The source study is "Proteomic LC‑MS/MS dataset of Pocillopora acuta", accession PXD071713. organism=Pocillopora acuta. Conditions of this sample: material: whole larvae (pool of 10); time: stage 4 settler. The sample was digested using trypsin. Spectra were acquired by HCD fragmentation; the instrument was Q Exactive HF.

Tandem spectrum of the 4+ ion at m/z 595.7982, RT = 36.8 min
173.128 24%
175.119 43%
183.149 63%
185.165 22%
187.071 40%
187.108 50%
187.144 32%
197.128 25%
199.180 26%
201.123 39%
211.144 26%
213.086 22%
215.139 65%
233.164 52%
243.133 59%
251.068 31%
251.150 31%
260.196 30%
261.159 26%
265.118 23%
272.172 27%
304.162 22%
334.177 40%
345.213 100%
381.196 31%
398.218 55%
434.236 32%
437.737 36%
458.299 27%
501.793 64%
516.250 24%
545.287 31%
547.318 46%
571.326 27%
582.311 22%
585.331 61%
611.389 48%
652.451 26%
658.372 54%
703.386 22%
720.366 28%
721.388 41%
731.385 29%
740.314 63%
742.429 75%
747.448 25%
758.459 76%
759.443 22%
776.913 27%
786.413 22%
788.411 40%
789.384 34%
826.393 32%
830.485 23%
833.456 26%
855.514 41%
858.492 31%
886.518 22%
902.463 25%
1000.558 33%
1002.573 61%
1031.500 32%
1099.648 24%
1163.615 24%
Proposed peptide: DAPIDKDGYLEYNQFTHILK
Conf.: high, 90%
Mods: none | Elemental formula: C109H162N26O34 | Monoisotopic mass: 2379.1747 Da | Precursor mass error: -4.6 ppm | Backbone bonds with an ion: 9 of 19 | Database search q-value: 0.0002 | Observed mass: 2379.164 Da | Stretches of unproven order: D1-A2, P3-Y9, L10-E11, T16-H17, L19-K20
Marked peaks: 187.071 b2+ | 187.144 y3++ | 260.196 y2+ | 582.311 y9++ | 611.389 y5+ | 703.386 y11++ | 758.459 y6+ | 886.518 y7+ | 1000.558 y8+ | 1163.615 y9+
Looks chimeric with: SVFLFHIPTK, charge 2, m/z 594.84; its peaks: 187.108 b2+ | 334.177 b3+ | 345.213 y3+ | 458.299 y4+ | 731.385 b6+ | 742.429 y6+ | 855.514 y7+ | 1002.573 y8+